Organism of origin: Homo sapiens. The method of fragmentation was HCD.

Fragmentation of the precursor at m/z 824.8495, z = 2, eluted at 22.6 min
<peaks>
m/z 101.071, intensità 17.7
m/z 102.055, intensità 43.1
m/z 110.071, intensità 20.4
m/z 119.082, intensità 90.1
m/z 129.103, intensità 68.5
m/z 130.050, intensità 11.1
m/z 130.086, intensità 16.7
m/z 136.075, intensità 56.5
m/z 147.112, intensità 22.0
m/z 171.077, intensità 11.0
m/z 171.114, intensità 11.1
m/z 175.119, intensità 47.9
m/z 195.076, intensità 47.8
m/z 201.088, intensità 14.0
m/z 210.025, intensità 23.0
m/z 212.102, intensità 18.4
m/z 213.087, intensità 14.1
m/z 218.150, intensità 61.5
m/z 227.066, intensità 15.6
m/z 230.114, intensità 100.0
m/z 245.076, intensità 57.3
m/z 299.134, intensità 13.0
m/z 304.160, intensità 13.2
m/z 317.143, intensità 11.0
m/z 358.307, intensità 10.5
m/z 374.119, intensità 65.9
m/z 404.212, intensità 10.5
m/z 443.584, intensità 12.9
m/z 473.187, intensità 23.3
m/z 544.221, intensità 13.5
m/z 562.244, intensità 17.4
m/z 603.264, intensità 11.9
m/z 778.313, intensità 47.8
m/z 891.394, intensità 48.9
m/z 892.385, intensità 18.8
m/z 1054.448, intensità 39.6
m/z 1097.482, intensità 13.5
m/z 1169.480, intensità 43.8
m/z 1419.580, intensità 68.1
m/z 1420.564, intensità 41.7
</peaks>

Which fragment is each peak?
101.071: Imm-Q
102.055: Imm-E
136.075: Imm-Y
175.119: y1
212.102: b2-H2O
213.087: b2-NH3
227.066: DE-H2O internal
230.114: b2
245.076: DE internal
299.134: b3-H2O
304.160: y2
317.143: b3
374.119: DEE internal
544.221: y4-H2O
562.244: y4
778.313: y6
891.394: y7
1054.448: y8
1169.480: y9
1419.580: y11

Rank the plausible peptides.
TQSYDYLTDEEER, firm